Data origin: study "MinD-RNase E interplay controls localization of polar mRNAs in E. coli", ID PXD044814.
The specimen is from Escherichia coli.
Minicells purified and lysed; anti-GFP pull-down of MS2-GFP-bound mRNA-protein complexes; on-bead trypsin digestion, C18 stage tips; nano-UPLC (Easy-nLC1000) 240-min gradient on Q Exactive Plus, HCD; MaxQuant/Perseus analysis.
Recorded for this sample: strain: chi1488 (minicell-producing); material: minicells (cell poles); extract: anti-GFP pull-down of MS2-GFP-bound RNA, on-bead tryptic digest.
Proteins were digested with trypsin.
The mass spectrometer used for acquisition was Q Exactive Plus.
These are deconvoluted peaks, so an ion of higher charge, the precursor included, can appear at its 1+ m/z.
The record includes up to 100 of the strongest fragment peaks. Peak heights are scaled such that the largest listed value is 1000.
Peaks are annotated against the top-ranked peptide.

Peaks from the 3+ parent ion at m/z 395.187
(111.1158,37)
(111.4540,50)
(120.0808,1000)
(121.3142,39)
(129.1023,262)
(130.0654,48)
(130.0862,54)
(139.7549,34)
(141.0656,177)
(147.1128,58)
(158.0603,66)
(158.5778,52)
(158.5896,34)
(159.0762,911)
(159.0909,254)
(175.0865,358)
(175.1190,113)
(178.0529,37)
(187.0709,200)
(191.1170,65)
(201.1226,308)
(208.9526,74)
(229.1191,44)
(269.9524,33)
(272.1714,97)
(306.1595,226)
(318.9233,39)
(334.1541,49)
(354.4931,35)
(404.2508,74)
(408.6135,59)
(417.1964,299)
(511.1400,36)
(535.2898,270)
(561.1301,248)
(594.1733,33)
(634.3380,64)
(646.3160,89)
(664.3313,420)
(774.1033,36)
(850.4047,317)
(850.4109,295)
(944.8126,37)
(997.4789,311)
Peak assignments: 147.1128: y(1) +K | 404.2508: y(3) +KE | 535.2898: y(4) +M | 664.3313: y(5) +E | 850.4109: y(6) +W | 997.4789: y(7) +F | 187.0709: b(2) +DA | 129.1023: y(1)-18 | 130.0862: y(1)-17 | 646.3160: y(5)-18 | 417.1964: y(6)-17^2 | 159.0762: a(2) | 306.1595: internal FW-28 | 334.1541: internal FW | 120.0808: imm F | 159.0909: imm W
Matches:
#1 DAFWEMKEK, secure, 99%
Modifications: none | Protein match: Cytochrome bo(3) ubiquinol oxidase subunit 1 (cyoB, P0ABJ0) | Position in protein: 562-570 | Organism: Escherichia coli | Measured neutral mass: 1182.539 Da